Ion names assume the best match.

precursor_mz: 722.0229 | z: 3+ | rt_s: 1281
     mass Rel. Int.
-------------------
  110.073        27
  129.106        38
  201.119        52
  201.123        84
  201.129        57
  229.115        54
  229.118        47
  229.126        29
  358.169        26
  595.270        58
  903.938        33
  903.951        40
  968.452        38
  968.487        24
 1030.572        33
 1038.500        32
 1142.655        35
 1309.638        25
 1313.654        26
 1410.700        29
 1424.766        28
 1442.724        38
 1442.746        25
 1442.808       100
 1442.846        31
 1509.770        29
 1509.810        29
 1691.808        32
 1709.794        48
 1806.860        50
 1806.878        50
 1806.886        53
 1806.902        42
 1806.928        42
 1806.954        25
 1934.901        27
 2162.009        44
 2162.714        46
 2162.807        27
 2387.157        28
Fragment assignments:
* 110.073 = immonium H
* 201.123 = a2
* 229.118 = b2
* 903.951 = y18(2+)
* 968.487 = y19(2+)
* 1038.500 = y10
* 1309.638 = y13
* 1410.700 = y14
* 1509.770 = y15
* 1806.902 = y18
Suggested sequence: VEEPAEVTATVLASRDDHGAP
Match confidence: 90%
Modified residues: none; Formula: C91H146N26O35; Theoretical neutral mass: 2163.0444 Da; Mass error: +1.1 ppm; Explained intensity: 24%; Backbone bonds with an ion: 6 of 20; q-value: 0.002; Observed mass: 2163.047 Da

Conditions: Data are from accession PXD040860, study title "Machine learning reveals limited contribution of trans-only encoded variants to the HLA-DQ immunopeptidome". The biological source of the sample is Homo sapiens. Experimental condition: run type: fraction series; strain: IHW09052; material: HLA-homozygous B lymphoblastoid cells; medium: RPMI with 15% fetal bovine serum and sodium pyruvate; extract: HLA-DQ-bound peptides (SPVL3 antibody affinity eluate); fraction: RP-HPLC fraction 22. Note that the peptides were measured with no protease digestion. These spectra were measured on TripleTOF 5600.